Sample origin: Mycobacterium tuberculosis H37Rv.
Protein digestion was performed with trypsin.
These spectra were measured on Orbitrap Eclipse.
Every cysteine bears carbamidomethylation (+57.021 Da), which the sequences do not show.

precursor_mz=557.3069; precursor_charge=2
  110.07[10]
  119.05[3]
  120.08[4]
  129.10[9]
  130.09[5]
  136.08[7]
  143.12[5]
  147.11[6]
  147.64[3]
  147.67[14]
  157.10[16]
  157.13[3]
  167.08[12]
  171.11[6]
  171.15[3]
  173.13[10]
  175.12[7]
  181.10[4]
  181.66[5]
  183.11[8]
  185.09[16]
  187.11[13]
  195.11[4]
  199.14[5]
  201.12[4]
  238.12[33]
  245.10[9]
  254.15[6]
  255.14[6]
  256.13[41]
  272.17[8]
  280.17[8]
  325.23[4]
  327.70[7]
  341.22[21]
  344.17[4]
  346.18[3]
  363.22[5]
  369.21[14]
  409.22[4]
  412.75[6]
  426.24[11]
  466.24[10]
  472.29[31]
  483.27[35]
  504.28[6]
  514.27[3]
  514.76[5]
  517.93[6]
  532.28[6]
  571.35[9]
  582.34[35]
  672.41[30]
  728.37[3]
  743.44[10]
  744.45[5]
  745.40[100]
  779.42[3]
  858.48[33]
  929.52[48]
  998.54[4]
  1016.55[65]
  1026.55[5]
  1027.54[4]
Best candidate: PSAIYVGPGPR (confidence 99%)
Modified residues: none | Theoretical neutral mass: 1112.5978 Da | Matched intensity: 65% | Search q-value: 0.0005 | Organism: Mycobacterium tuberculosis | Neutral mass: 1112.599 Da
Identified fragments: {"imm. Y": 136.08, "a(2)": 157.10, "b(2)-H2O": 167.08, "y(1)": 175.12, "b(2)": 185.09, "b(3)-H2O": 238.12, "internal VGP": 254.15, "y(2)-NH3": 255.14, "b(3)": 256.13, "a(4)": 341.22, "b(4)": 369.21, "y(4)-NH3": 409.22, "y(4)": 426.24, "y(5)-NH3": 466.24, "y(5)": 483.27, "a(5)": 504.28, "b(5)-H2O": 514.27, "b(5)": 532.28, "y(6)": 582.34, "y(7)-NH3": 728.37, "y(7)": 745.40, "y(8)": 858.48, "y(9)": 929.52, "y(10)-H2O": 998.54, "y(10)": 1016.55}